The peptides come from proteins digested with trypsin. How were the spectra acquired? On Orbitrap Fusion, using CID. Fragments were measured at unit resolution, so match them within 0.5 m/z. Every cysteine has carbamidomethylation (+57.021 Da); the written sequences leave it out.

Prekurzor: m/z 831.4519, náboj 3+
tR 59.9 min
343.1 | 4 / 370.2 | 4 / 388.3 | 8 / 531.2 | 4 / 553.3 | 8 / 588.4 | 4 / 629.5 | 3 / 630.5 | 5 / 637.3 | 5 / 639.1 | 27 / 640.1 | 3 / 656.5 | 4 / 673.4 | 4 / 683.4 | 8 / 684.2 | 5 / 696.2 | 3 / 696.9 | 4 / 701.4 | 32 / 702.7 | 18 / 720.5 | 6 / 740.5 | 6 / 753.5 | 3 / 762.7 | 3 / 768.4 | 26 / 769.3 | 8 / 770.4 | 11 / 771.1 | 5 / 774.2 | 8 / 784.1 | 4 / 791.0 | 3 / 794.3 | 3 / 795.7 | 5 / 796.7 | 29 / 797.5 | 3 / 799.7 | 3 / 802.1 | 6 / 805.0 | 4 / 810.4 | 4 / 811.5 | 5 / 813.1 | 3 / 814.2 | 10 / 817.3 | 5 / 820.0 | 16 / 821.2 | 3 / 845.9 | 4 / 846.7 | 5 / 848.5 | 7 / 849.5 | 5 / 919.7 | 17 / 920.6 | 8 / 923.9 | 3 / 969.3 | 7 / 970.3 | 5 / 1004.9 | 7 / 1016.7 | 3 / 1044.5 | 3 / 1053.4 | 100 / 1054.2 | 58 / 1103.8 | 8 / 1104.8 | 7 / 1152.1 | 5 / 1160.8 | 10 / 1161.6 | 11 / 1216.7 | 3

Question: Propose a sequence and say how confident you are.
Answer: ATNTPAVFWLDPARAHDAQVIAK
Probability correct: 99%

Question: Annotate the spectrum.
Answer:
y19 2+	1053.4
y12 2+	639.1
y19 3+	702.7
y16 2+	919.7
y11-H2O	1161.6
y21 2+	1160.8
b7-H2O	637.3
b14 2+	771.1
b4-H2O	370.2
y6	629.5
b11	1216.7